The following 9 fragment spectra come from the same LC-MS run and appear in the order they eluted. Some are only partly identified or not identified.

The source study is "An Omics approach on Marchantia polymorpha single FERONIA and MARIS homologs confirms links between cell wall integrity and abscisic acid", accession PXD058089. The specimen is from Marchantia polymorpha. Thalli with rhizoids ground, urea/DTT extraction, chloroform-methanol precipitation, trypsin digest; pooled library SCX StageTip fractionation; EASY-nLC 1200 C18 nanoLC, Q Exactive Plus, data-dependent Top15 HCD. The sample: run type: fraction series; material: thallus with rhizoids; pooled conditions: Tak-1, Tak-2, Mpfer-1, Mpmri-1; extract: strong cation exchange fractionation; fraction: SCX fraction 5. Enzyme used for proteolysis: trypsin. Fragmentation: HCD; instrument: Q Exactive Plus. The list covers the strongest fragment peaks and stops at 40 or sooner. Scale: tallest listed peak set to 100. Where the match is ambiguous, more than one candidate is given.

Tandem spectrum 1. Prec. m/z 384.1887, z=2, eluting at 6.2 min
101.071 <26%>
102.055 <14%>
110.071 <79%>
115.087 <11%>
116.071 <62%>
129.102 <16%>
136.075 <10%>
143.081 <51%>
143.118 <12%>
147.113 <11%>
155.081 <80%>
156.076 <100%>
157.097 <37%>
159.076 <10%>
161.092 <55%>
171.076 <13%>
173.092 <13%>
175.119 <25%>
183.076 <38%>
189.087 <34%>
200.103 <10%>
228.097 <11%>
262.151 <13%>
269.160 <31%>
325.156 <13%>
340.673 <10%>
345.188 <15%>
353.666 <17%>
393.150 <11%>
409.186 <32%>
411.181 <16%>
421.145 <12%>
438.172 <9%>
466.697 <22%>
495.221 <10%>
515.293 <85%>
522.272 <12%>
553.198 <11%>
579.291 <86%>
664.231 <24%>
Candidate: STGLM(ox)SR
Confidence: confident
Next best: none close
Matched intensity: 34%
From protein: SEC7 domain-containing protein (AXG93_2446s1170, A0A176W8N8)
Residues: 993-999
Precursor neutral mass: 766.363 Da
Fragment annotation: 161.09: a2; 171.08: b2-18; 175.12: y1; 189.09: b2; 228.10: b3-18; 262.15: y2; 340.67: y6^2; 345.19: y3-64; 409.19: y3; 515.29: y5-64; 522.27: y4; 579.29: y5

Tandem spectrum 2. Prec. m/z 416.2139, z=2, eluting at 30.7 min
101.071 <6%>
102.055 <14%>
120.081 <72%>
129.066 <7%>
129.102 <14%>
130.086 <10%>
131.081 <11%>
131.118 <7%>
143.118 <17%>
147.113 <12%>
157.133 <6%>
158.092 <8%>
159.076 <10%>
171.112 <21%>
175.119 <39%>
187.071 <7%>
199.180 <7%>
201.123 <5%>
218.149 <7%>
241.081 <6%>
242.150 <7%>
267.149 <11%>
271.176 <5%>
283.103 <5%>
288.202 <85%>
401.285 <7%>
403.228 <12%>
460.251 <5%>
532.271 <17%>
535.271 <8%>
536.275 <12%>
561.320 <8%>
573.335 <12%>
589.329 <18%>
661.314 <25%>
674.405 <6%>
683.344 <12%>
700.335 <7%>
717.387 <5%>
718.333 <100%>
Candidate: LGEEDIR
Confidence: confident
Next best: none close
Matched intensity: 55%
Precursor neutral mass: 830.413 Da
Fragment annotation: 102.06: imm E; 143.12: a2; 158.09: y1-17; 159.08: int. GE-28; 171.11: b2; 175.12: y1; 187.07: int. GE; 271.18: y2-17; 288.20: y2; 403.23: y3; 532.27: y4; 661.31: y5; 718.33: y6

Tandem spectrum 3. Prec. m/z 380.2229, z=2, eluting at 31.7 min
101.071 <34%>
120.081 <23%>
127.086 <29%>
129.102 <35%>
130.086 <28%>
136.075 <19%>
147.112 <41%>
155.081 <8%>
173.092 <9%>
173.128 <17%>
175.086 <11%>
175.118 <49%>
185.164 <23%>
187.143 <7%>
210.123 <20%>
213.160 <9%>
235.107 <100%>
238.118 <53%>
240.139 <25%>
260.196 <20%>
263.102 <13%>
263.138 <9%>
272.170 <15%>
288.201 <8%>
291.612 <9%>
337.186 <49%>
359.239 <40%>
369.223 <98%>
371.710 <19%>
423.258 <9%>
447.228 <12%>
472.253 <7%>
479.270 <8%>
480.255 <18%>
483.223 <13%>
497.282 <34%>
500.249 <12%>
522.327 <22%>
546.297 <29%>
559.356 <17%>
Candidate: EASIALR
Confidence: doubtful
Next best: EASLAIR (doubtful)
Precursor neutral mass: 758.431 Da
Fragment annotation, taking the likeliest candidate: 173.09: a2; 175.12: y1; 288.20: y2; 359.24: y3; 371.71: precursor-17^2; 559.36: y5

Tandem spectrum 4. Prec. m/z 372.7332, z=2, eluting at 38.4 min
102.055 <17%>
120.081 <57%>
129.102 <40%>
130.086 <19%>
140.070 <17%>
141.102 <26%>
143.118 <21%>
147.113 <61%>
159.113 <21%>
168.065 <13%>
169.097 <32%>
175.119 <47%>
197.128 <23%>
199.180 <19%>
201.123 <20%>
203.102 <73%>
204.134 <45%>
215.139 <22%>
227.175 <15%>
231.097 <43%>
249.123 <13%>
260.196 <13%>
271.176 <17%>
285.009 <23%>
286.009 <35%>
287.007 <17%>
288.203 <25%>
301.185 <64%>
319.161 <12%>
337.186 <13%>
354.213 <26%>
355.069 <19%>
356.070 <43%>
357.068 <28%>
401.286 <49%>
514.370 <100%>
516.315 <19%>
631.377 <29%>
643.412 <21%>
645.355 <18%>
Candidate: LSLGNLK
Confidence: leaning
Next best: none close
Precursor neutral mass: 743.452 Da
Fragment annotation: 129.10: y1-18; 130.09: y1-17; 147.11: y1; 201.12: b2; 260.20: y2; 631.38: y6

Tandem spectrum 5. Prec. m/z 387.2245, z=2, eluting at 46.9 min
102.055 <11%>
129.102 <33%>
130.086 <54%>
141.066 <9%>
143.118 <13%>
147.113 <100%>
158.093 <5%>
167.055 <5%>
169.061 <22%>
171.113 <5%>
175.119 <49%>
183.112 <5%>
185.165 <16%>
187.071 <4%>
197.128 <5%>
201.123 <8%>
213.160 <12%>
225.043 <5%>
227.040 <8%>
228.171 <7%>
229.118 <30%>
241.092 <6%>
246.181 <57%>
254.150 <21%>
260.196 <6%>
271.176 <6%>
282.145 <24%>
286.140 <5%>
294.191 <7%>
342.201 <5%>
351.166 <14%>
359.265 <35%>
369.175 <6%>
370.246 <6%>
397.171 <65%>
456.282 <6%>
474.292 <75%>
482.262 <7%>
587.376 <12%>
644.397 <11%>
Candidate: EGLDLVK
Confidence: confident
Next best: none close
Matched intensity: 79%
Precursor neutral mass: 772.434 Da
Fragment annotation: 102.06: a1; 129.10: y1-18; 130.09: y1-17; 143.12: int. GL-28; 147.11: y1; 169.06: b2-18; 171.11: int. GL; 185.17: int. LV-28; 187.07: b2; 201.12: int. LD-28; 213.16: int. LV; 228.17: y2-18; 229.12: int. LD; 246.18: y2; 282.15: b3-18; 286.14: int. GLD; 294.19: y5^2; 342.20: int. LDL; 359.27: y3; 397.17: b4-18; 456.28: y4-18; 474.29: y4; 587.38: y5; 644.40: y6

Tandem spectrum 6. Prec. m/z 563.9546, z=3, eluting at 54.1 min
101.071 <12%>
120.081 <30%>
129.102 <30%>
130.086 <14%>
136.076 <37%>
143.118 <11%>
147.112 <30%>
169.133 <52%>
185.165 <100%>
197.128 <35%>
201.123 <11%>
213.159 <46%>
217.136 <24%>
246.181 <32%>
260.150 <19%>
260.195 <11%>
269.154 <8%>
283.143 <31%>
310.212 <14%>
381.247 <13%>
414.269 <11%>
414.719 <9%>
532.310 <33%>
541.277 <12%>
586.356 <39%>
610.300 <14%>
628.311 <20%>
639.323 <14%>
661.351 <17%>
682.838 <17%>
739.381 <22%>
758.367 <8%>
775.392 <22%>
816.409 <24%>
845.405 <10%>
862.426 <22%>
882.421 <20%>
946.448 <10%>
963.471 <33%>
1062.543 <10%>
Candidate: no reliable match
Precursor neutral mass: 1688.842 Da

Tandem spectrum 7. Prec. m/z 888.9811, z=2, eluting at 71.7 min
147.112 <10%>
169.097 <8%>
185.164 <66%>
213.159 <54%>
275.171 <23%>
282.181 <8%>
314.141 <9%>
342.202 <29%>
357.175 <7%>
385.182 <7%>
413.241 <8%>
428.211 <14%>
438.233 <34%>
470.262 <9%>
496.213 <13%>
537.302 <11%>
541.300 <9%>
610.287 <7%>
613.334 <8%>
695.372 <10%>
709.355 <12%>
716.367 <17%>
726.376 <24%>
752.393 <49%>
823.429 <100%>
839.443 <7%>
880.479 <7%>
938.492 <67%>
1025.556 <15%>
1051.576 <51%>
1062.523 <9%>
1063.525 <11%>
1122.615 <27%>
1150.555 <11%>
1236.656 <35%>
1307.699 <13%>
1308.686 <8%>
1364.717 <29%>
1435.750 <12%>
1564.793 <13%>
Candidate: no peptide assigned
Precursor neutral mass: 1775.948 Da

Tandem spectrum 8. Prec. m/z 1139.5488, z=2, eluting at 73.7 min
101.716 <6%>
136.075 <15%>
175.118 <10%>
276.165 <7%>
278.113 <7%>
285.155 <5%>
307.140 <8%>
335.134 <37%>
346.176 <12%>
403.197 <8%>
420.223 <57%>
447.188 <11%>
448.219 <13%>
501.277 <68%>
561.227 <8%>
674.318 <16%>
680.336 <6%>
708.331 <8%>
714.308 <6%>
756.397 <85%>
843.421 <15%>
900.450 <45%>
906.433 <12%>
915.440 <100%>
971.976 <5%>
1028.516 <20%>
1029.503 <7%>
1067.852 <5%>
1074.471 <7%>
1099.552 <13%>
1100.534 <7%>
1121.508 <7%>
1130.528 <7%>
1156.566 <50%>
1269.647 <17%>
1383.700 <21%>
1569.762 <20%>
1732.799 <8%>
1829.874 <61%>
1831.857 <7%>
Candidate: no peptide assigned
Precursor neutral mass: 2277.083 Da

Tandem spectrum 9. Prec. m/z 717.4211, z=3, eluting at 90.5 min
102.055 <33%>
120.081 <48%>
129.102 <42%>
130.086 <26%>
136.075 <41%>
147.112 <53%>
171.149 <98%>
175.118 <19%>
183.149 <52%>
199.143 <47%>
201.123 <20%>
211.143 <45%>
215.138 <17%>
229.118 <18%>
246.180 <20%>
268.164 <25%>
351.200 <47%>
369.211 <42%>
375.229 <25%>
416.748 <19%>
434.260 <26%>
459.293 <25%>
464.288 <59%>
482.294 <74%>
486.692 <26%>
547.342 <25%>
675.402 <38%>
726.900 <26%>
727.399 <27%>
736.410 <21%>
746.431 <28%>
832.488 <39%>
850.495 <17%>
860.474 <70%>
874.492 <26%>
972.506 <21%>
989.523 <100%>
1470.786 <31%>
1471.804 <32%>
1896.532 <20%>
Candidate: VVPLGTIPLGTIENAQLSTVK
Confidence: fairly confident
Next best: none close
Matched intensity: 65%
Precursor neutral mass: 2149.241 Da
Fragment annotation: 102.06: imm E; 129.10: y1-18; 130.09: y1-17; 147.11: y1; 171.15: a2; 183.15: int. PL-28; 199.14: b2; 201.12: int. LS; 211.14: int. PL; 215.14: int. TI; 246.18: y2; 268.16: int. PLG; 369.21: int. PLGT; 434.26: y4; 482.29: int. PLGTI; 547.34: y5; 675.40: y6; 726.90: y14-18^2; 727.40: y14-17^2; 746.43: y7; 860.47: y8; 972.51: y9-17; 989.52: y9